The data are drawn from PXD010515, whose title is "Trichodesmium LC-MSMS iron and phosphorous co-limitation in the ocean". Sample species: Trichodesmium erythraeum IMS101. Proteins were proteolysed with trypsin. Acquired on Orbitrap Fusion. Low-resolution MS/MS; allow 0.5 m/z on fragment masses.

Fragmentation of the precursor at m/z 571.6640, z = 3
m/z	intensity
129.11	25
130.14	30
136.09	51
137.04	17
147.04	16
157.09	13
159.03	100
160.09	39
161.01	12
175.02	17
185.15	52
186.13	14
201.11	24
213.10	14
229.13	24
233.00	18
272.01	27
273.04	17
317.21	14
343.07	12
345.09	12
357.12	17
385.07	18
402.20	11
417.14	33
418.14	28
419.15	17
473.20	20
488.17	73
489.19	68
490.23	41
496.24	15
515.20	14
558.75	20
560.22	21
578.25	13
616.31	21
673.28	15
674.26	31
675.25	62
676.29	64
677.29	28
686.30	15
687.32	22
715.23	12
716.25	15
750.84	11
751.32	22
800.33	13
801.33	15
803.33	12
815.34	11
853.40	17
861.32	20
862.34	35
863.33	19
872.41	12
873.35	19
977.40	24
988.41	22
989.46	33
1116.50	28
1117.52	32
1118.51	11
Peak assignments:
mz,ion
147.04,y1
317.21,y3
159.03,y3++
473.20,y5
560.22,y6
673.28,y7
402.20,y8++
873.35,y9
988.41,y10
1116.50,y11
558.75,y11++
686.30,y14++
751.32,y15++
800.33,y16++
213.10,b2
129.11,y1-H2O
185.15,a2
Proposed peptides:
- IVEAAIKDAELSGVGLK, firm
Modified residues: none
Theoretical neutral mass: 1711.9720 Da
Precursor mass error: -1.1 ppm
Intensity explained: 27%
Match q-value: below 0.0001
Source protein: oligopeptidase A (Tery_4649, Q10VV5)
Location: 135-151
Organism: Trichodesmium erythraeum
Measured neutral mass: 1711.970 Da